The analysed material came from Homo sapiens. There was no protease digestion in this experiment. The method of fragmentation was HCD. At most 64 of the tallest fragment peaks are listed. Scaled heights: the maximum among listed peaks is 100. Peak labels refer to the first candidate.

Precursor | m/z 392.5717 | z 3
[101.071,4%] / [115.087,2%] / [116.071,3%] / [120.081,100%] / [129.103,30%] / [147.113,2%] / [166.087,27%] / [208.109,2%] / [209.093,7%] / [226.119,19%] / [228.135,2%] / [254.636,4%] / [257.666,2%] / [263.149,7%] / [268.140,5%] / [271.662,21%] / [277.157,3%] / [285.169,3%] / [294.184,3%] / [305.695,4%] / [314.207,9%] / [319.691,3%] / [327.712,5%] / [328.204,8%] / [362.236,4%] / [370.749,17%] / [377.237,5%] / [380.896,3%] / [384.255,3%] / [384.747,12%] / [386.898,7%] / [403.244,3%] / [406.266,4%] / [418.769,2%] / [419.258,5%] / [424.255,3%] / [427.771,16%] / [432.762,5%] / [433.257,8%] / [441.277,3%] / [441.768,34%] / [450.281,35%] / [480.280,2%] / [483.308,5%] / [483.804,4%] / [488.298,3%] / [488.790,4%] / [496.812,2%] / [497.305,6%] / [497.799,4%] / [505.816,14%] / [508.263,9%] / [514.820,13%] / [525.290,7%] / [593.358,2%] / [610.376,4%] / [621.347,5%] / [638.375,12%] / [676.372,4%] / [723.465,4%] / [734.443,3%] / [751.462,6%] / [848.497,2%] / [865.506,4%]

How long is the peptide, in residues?
9 residues long.

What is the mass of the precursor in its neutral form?
The value is 1174.693 Da, the product of (m/z − 1.00728) and 3.

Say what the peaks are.
y1+ +F 166.087; y2+ +K 294.184; b2+ +QR 285.169; b4++ +TR 271.662; b5++ +L 328.204; b6++ +L 384.747; b7++ +N 441.768; b8++ +K 505.816; y2-NH3+ 277.157; b2-NH3+ 268.140; b4-NH3+ 525.290; b4-NH3++ 263.149; b5-NH3+ 638.375; b5-NH3++ 319.691; b6-NH3+ 751.462; b7-NH3+ 865.506; b7-H2O++ 432.762; b7-NH3++ 433.257; b8-H2O++ 496.812; b8-NH3++ 497.305; a1+ 101.071; parent-NH3+++ 386.898; int. LN 228.135; immonium F 120.081

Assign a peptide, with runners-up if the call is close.
QRTRLLNKF
P(correct): 99%
Runners-up: none

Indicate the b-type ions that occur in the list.
b2, b4, b5, b6, b7 and b8.

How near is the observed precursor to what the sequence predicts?
Expected m/z 392.5718; deviation -0.2 ppm.

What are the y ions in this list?
y1 and y2.